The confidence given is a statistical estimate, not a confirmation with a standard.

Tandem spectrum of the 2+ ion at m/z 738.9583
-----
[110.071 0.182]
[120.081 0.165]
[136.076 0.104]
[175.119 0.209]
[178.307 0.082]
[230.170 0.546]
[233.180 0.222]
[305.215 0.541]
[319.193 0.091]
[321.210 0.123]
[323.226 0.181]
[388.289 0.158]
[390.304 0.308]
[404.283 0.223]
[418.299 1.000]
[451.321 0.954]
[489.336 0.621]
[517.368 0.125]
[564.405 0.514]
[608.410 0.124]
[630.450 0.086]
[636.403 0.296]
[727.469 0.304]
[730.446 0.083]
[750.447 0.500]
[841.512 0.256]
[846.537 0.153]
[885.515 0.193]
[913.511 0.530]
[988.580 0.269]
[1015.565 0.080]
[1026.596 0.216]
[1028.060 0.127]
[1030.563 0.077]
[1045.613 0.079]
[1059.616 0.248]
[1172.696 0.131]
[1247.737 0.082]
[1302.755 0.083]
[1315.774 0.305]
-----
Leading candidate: (+304.21)-LAFNYLK(+304.21) (prob. 99%)
Chemical formula: C59[13C]14H115N11[15N]4O16
Calculated monoisotopic mass: 1475.8997 Da
Error: +1.6 ppm
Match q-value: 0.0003
Measured neutral mass: 1475.902 Da
Order not shown by the fragments: none
Assigned peaks:
418.299 b1
451.321 y1
489.336 b2
305.215 tag ion
913.511 b5
564.405 y2
750.447 b4
390.304 a1
727.469 y3
636.403 b3
988.580 y5
841.512 y4
1059.616 y6
1026.596 b6
885.515 a5
120.081 imm(F)
608.410 a3
136.076 imm(Y)
730.446 precursor-17(2+)

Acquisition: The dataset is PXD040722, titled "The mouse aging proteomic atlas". Sample origin: Mus musculus. Proteomic atlas of aging across eight mouse tissues (aorta, brain, heart, kidney, liver, lung, gastrocnemius muscle, abdominal skin) from male mice aged 6, 15, 24 and 30 months, with 4 biological replicates per age. Whole-tissue lysates and, for five tissues, a low-soluble protein-enriched fraction were analysed with TMT16plex labelling, so each multiplexed run combines all ages. Conditions of this sample: strain: C57BL/6J; genotype: wild type; mixed in run: ages 6, 15, 24 and 30 months. The protease used was trypsin. Spectra were acquired on Orbitrap Fusion Lumos.